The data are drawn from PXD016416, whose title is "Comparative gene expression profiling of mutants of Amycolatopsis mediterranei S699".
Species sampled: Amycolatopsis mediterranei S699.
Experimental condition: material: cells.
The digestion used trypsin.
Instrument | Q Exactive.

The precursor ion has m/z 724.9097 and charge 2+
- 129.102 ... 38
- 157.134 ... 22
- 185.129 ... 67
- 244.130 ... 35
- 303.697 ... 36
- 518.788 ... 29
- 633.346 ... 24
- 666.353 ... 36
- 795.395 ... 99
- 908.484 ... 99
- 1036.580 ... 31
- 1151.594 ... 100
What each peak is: 666.353 y6 | 795.395 y7 | 908.484 y8 | 1036.580 y9 | 518.788 y9^2+ | 1151.594 y10 | 185.129 b2 | 157.134 a2 | 244.130 int(DK)
First choice: IAIDKLESYLAGR
Assignment confidence: 99%
Also possible: none
Precursor mass error: +0.9 ppm
Cleavages seen: 6 of 12
Source protein: Glycine--tRNA ligase (glyQS, A0A9R0P2W5)
Protein positions: 446-458
Residues whose order the peaks leave open: I1-A2, S8-R13